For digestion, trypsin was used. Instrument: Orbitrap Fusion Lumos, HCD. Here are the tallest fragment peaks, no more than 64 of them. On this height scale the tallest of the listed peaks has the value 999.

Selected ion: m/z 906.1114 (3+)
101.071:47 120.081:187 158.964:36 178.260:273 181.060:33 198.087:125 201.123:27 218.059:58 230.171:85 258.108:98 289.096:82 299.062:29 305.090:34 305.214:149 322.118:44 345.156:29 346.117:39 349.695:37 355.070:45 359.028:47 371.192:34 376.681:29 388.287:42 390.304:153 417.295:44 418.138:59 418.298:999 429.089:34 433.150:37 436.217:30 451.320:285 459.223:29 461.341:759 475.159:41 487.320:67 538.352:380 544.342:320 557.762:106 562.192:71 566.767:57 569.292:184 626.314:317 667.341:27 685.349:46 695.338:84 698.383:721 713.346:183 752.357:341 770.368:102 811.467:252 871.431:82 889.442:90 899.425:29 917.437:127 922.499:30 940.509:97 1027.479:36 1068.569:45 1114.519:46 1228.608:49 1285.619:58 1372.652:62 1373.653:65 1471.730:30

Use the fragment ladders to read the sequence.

Since the precursor at m/z 906.1114 has charge 3+, its neutral mass is 2715.312 Da.

Reading the y ions from the C-terminus, with water plus a proton (19.018) as the start:
y1 451.320: +432.302 = K(+304.21)
y2 538.352: +87.032 = S
y3 698.383: +160.031 = C(+57.02)
y4 811.467: +113.084 = L/I
y5 940.509: +129.042 = E
y6 1068.569: +128.060 = Q
y7 1228.608: +160.039 = C(+57.02)
y8 1285.619: +57.011 = G
y9 1372.652: +87.033 = S
y10 1471.730: +99.078 = V
From the last y ion up to MH+: 1244.59 = a gap that this step does not resolve

Series: b; read from: N-terminus; start: a proton (1.007):
b1 418.298: +417.291 = L/I with the terminal +304.21
b2 569.292: +150.994 = C(+47.98)
b3 626.314: +57.022 = G
b4 713.346: +87.032 = S
b5 770.368: +57.022 = G
b6 917.437: +147.069 = F

From b 917.437, y 1471.730 and the neutral mass: 328.16 = a gap that this step does not resolve

These steps get as far as [+304.2071]-LC[+47.9847]GSGF[328.16]VSGC[+57.0215]QELC[+57.0215]SK[+304.2071], leaving the gaps open. L stands for leucine or isoleucine, which have the same mass.

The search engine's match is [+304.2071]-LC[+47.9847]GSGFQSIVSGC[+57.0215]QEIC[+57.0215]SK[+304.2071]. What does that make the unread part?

328.16 Da is QSI, whose residues add up to 328.175.
Its calculated mass is 2715.316 Da, and the precursor gives 2715.312.

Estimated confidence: 90%
Marked peaks:
ion	m/z
b1	418.298
y3	698.383
y2	538.352
b5-H2O	752.357
b3	626.314
y1	451.320
y4	811.467
imm(F)	120.081
b2	569.292
b4	713.346
a1	390.304
cleaved tag	305.214
b6	917.437
b5	770.368
internal-QE	258.108
y5	940.509
a6	889.442
b4-H2O	695.338
internal-C[+57.0215]Q	289.096
y9 isotope	1373.653
y9	1372.652
internal-C[+57.0215]QE	418.138
internal-GC[+57.0215]	218.059
y8	1285.619
y7	1228.608
imm(Q)	101.071
a4	685.349
b8-H2O	1114.519
y6	1068.569
internal-GC[+57.0215]QE	475.159
internal-GC[+57.0215]Q	346.117
internal-SGC[+57.0215]Q	433.150
y3 2+	349.695
b7-H2O	1027.479
internal-QEI	371.192
internal-SGC[+57.0215]	305.090
y5-H2O	922.499
y10	1471.730
b6-H2O	899.425
internal-SI	201.123